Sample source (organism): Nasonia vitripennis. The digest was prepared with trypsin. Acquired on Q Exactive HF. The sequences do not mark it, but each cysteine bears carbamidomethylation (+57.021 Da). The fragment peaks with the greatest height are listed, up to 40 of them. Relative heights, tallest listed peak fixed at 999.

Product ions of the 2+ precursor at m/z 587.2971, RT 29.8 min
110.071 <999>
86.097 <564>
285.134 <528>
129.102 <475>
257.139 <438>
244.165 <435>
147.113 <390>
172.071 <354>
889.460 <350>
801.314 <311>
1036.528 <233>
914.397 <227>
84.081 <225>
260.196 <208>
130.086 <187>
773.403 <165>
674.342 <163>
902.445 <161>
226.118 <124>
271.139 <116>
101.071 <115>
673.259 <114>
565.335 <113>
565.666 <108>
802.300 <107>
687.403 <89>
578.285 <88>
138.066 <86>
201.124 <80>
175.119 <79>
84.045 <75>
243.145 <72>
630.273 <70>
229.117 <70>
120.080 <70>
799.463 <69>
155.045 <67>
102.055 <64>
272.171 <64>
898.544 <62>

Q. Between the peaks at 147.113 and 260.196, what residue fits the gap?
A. The distance between the peaks is 113.083, which fits the residue mass of leucine or isoleucine (L/I), 113.084.

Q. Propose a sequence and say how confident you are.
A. HFSDGEQIIK - 99%

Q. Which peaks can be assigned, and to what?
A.
Imm-E-H2O	84.045
Imm-K-NH3	84.081
Imm-L/I	86.097
Imm-Q	101.071
Imm-E	102.055
Imm-H	110.071
Imm-F	120.080
y1-H2O	129.102
y1-NH3	130.086
y1	147.113
a2	257.139
y2	260.196
b2	285.134
b6	673.259
y6	687.403
b7	801.314
y8	889.460
b8	914.397
y9	1036.528

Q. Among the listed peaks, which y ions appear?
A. y1, y2, y6, y8 and y9.

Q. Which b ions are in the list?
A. b2, b6, b7 and b8.

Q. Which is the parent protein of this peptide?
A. cAMP-dependent protein kinase type II regulatory subunit (A0A7M7QZ71), residues 317 to 326 (other genes whose proteins hold it: 4).